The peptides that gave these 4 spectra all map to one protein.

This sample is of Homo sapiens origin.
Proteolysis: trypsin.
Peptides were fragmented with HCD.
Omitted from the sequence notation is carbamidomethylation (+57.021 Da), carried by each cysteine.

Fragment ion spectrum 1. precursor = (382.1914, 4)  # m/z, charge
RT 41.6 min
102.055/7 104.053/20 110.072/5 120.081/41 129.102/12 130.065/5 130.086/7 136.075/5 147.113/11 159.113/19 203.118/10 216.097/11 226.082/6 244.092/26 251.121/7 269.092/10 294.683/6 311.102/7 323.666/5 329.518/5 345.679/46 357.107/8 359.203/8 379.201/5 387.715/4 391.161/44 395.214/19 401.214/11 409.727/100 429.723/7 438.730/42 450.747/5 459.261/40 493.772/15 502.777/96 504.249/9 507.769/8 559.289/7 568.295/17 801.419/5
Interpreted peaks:
m/z 147.11: y1 +K
m/z 294.68: y4++ +RER
m/z 359.20: y5++ +E
m/z 409.73: y6++ +T
m/z 459.26: y7++ +V
m/z 502.78: y8++ +S
m/z 568.30: y9++ +M
m/z 379.20: y9+++
m/z 244.09: b2 +NE
m/z 391.16: b3 +F
m/z 129.10: y1-H2O
m/z 130.09: y1-NH3
m/z 801.42: y6-NH3
m/z 401.21: y6-NH3++
m/z 450.75: y7-NH3++
m/z 493.77: y8-H2O++
m/z 559.29: y9-H2O++
m/z 226.08: b2-H2O
m/z 216.10: a2
m/z 102.06: imm. E
m/z 104.05: imm. M
m/z 120.08: imm. F
Sequences that fit: {"NEFMSVTERERK": "99%"}

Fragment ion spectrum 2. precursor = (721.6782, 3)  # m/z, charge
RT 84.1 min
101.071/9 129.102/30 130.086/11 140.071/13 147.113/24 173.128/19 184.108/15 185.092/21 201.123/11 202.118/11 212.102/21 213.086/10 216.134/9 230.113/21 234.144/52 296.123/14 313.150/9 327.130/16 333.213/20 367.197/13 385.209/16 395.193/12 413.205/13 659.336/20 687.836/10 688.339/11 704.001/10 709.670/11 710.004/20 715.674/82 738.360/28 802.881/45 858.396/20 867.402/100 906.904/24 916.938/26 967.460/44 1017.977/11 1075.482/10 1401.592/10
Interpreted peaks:
m/z 147.11: y1 +K
m/z 234.14: y2 +S
m/z 333.21: y3 +V
m/z 659.34: y6 +PND
m/z 687.84: y12++
m/z 738.36: y13++ +T
m/z 802.88: y14++ +E
m/z 867.40: y15++ +E
m/z 916.94: y16++ +V
m/z 967.46: y17++ +T
m/z 1017.98: y18++ +T
m/z 230.11: b2 +QT
m/z 858.40: b15++
m/z 129.10: y1-H2O
m/z 130.09: y1-NH3
m/z 216.13: y2-H2O
m/z 212.10: b2-H2O
m/z 213.09: b2-NH3
m/z 313.15: b3-H2O
m/z 413.21: b4-NH3
m/z 906.90: b16-H2O++
m/z 101.07: a1
m/z 202.12: a2
m/z 715.67: precursor-H2O+++
m/z 173.13: internal TV-CO
m/z 201.12: internal TV
m/z 327.13: internal PND
m/z 688.34: y12++ iso1
Sequences that fit: {"QTTVEETAVEREMPNDVSK": "99%"}

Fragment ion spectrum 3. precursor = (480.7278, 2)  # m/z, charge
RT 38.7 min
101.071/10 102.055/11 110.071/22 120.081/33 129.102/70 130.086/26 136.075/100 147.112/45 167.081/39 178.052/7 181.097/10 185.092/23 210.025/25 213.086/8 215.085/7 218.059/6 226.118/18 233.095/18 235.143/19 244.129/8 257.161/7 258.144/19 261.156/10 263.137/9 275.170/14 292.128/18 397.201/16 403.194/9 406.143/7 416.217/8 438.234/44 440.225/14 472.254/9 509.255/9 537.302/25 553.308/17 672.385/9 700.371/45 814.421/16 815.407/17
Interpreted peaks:
m/z 147.11: y1 +K
m/z 275.17: y2 +Q
m/z 438.23: y3 +Y
m/z 537.30: y4 +V
m/z 700.37: y5 +Y
m/z 129.10: y1-H2O
m/z 130.09: y1-NH3
m/z 257.16: y2-H2O
m/z 258.14: y2-NH3
m/z 406.14: b3-H2O
m/z 102.06: a1
m/z 233.10: a2
m/z 235.14: internal YV-CO
m/z 263.14: internal YV
m/z 292.13: internal YQ
m/z 101.07: imm. Q
m/z 136.08: imm. Y
Sequences that fit: {"EMYVYQK": "99%"}

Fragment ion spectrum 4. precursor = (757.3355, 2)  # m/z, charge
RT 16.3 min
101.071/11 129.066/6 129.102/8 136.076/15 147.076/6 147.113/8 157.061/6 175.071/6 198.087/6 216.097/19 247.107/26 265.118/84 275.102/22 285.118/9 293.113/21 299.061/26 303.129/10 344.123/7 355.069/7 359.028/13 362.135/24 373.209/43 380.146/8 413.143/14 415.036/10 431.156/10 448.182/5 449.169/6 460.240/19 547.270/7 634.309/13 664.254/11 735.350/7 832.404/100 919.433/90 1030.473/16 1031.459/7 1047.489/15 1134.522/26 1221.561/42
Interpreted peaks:
m/z 147.11: y1 +K
m/z 373.21: y3 +PE
m/z 460.24: y4 +S
m/z 547.27: y5 +S
m/z 634.31: y6 +S
m/z 735.35: y7 +T
m/z 832.40: y8 +P
m/z 919.43: y9 +S
m/z 1047.49: y10 +Q
m/z 1134.52: y11 +S
m/z 1221.56: y12 +S
m/z 293.11: b2 +EY
m/z 380.15: b3 +S
m/z 129.10: y1-H2O
m/z 1030.47: y10-NH3
m/z 275.10: b2-H2O
m/z 362.14: b3-H2O
m/z 449.17: b4-H2O
m/z 664.25: b6-H2O
m/z 265.12: a2
m/z 147.08: internal SS-CO
m/z 157.06: internal SS-H2O
m/z 175.07: internal SS
m/z 198.09: internal SQ-H2O
m/z 216.10: internal SQ
m/z 285.12: internal SSQ-H2O
m/z 303.13: internal SSQ
m/z 101.07: imm. Q
m/z 136.08: imm. Y
Sequences that fit: {"EYSSQSPTSSSPEK": "99%"}

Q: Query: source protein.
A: Ankyrin-3 (ANK3, Q12955).